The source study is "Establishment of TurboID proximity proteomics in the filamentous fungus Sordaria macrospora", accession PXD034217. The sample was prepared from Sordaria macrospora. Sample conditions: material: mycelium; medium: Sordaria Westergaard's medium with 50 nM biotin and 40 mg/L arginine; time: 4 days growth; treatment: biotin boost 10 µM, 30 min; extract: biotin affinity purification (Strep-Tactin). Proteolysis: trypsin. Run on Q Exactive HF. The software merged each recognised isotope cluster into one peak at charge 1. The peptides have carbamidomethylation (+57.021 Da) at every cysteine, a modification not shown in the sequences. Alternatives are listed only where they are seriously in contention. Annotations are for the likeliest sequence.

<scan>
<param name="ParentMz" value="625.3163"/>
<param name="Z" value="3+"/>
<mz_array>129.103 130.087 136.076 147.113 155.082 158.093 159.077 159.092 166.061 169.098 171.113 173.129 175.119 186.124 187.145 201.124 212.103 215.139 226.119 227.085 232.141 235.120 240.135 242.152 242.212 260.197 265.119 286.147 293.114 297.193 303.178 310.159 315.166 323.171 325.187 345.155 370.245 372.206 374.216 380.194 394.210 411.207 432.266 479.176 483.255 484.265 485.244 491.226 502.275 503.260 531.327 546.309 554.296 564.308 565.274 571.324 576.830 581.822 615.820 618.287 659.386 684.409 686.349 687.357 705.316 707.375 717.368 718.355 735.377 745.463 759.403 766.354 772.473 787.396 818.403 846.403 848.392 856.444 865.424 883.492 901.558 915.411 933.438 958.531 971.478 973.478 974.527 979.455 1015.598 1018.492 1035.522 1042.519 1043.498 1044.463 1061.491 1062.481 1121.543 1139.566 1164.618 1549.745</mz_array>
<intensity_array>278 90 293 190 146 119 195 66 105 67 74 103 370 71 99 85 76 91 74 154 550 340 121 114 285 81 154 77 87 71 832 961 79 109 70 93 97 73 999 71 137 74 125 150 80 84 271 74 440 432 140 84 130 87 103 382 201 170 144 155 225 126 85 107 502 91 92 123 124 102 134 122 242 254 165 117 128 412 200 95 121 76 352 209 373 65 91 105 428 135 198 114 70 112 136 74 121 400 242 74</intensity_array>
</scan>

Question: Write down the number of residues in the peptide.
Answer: 18 residues long.

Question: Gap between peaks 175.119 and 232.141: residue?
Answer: Gap of 57.022 observed, consistent with residue mass 57.021 for glycine (G).

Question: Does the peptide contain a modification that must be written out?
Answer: Yes, it bears biotinylation on K13.

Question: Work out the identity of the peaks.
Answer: 158.09 (y_1-NH3); 171.11 (b_2); 175.12 (y_1); 212.10 (GPG internal); 226.12 (GPA internal); 232.14 (y_2); 240.14 (PAA internal); 286.15 (y_3-NH3); 297.19 (a_4); 303.18 (y_3); 323.17 (PGPA internal); 325.19 (b_4); 374.22 (y_4); 394.21 (PGPAA internal); 485.24 (y_5-NH3); 502.28 (y_5); 546.31 (b_7-H2O); 564.31 (b_7); 717.37 (b_9-H2O); 718.36 (b_9-NH3); 735.38 (b_9); 766.35 (PADK[Biotin]Q internal); 856.44 (y_6); 971.48 (y_7); 1018.49 (b_12); 1042.52 (y_8); 1121.54 (y_9-H2O); 1139.57 (y_9); 1549.75 (y_14)

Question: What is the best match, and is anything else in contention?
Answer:
* LGPGPAANGPADK[Biotin]QAAGR (confidence 90%)

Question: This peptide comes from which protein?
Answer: Uncharacterized protein (SMACR_04661, A0A8S8ZUF6), residues 221 to 238.

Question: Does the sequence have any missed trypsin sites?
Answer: The peptide contains none.

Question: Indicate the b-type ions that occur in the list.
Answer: b2, b4, b7, b9 and b12.

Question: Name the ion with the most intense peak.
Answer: It is y_4 at m/z 374.216: the last 4 residues (AAGR), charge 1+.